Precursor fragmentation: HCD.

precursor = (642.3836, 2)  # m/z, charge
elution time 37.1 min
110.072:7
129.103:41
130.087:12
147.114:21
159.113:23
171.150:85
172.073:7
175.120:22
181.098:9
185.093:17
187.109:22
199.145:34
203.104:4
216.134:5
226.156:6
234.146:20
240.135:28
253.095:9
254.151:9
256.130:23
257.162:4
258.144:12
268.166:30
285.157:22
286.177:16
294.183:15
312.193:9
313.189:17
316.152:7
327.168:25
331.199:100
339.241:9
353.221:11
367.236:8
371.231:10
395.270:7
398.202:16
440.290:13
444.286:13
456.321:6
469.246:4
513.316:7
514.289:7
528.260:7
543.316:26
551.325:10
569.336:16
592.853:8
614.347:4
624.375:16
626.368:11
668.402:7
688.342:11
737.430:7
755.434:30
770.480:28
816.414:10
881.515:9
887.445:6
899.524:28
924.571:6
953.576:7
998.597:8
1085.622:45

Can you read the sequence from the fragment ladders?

In neutral form, the 2+ precursor at m/z 642.3836 has a mass of 1282.753 Da.

y ladder, starting at 19.018 for water plus a proton, read from the C-terminus:
y1 147.114: +128.096 = K
y2 234.146: +87.032 = S
y3 331.199: +97.053 = P
y4 444.286: +113.087 = L/I
y 770.480: +326.194 = a gap, not read here
y 899.524: +129.044 = E
y 998.597: +99.073 = V
y 1085.622: +87.025 = S
Step from the last y ion to MH+: 198.14 = possibly V + V

b ladder from the N-terminus, baseline proton = 1.007:
b2 199.145: +198.138 = possibly V + V
b3 286.177: +87.032 = S
b5 514.289: +228.112 = possibly D + L/I, or E + V, or M + P
b 953.576: +439.287 = a gap, not read here
What remains between the final b ion and the whole peptide (MH+, less water)? 312.17 = a gap, not read here

From these steps alone: (198.138 Da)SVE(326.194 Da)LPSK. Any L could be I.

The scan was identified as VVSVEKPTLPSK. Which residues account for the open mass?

VV accounts for the 198.138 gap (calc. 198.137).
KPT accounts for the 326.194 gap (calc. 326.195).
Calculated mass 1282.750 Da; observed 1282.753 Da.

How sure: very high, 99%
Fragment matches:
- y1-18, 129.103
- y1-17, 130.087
- y1, 147.114
- internal-VS-28, 159.113
- a2, 171.150
- internal-PS, 185.093
- internal-VS, 187.109
- b2, 199.145
- y2-18, 216.134
- internal-KP, 226.156
- y2, 234.146
- internal-EK-18, 240.135
- internal-EK, 258.144
- b3-18, 268.166
- b3, 286.177
- internal-PTL-18, 294.183
- internal-PTL, 312.193
- y3-18, 313.189
- internal-SVE, 316.152
- y3, 331.199
- b4-18, 367.236
- internal-KPTL, 440.290
- y4, 444.286
- b5, 514.289
- y10^2+, 543.316
- b11^2+, 569.336
- y11^2+, 592.853
- b6-18, 624.375
- y7, 770.480
- y8-18, 881.515
- y8, 899.524
- b9, 953.576
- y9, 998.597
- y10, 1085.622